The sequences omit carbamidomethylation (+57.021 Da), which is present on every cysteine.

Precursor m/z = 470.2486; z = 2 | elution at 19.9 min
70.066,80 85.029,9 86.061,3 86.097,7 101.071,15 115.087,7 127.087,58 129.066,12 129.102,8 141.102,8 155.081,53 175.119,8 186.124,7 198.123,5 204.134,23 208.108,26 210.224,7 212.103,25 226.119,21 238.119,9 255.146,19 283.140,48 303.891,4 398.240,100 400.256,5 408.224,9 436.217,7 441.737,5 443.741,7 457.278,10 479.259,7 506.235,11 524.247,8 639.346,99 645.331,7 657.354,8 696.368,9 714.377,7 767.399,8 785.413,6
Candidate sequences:
- GPAGP(ox)SGPVGK (70%)
Measured neutral mass: 938.483 Da
Peak assignments: 70.066 immonium P; 101.071 internal AG-CO; 127.087 a2; 129.066 internal AG; 129.102 y1-H2O; 155.081 b2; 186.124 y2-H2O; 198.123 a3; 204.134 y2; 208.108 b3-H2O; 226.119 b3; 255.146 a4; 283.140 b4; 400.256 y4; 441.737 y10 2+; 457.278 y5; 639.346 y7-H2O; 657.354 y7; 696.368 y8-H2O; 714.377 y8; 767.399 y9-H2O; 785.413 y9

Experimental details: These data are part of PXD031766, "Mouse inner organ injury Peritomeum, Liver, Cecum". Organism: Mus musculus. The sample: strain: C57BL/6J; genotype: wild type; material: peritoneum; site: distant wound; treatment: surface matrix labeling with NHS-biotin and distant injury; time: 24 hours post injury; extract: streptavidin pulldown of biotin-labeled matrix. The protease here was trypsin. The spectra come from Q Exactive HF, and fragmentation was by HCD.